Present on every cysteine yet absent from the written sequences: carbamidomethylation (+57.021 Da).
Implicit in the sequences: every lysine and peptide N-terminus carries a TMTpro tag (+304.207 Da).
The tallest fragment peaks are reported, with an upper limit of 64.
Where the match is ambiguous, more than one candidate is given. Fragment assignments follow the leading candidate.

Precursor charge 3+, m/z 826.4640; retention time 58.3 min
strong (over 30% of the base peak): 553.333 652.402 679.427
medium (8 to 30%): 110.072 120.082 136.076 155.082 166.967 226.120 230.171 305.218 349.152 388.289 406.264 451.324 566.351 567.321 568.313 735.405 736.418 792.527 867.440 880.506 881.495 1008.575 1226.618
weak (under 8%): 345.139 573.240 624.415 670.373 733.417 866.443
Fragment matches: 451.324 [y1] | 566.351 [y2] | 679.427 [y3] | 792.527 [y4] | 406.264 [b1] | 553.333 [b2] | 652.402 [b3] | 880.506 [b5] | 624.415 [a3] | 349.152 [internal YNA] | 573.240 [internal PMTEN] | 120.082 [imm F] | 136.076 [imm Y] | 305.218 [whole tag]
Candidates, best first:
1. TFVPMTENIYNAIIDK, 99%
Elemental formula: C101[13C]14H183N21[15N]4O32S; Calculated mass: 2476.3533 Da; Error: +6.8 ppm; Source protein: Long-chain fatty acid transport protein 2 (Slc27a2, O35488); Protein positions: 601-616

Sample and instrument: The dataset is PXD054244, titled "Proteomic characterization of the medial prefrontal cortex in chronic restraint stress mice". The sample was obtained from Mus musculus. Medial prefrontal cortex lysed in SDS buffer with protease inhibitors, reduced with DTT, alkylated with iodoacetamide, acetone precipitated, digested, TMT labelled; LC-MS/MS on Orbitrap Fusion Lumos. Recorded for this sample: material: medial prefrontal cortex. Cleavage enzyme: trypsin. Spectrometer: Orbitrap Fusion Lumos.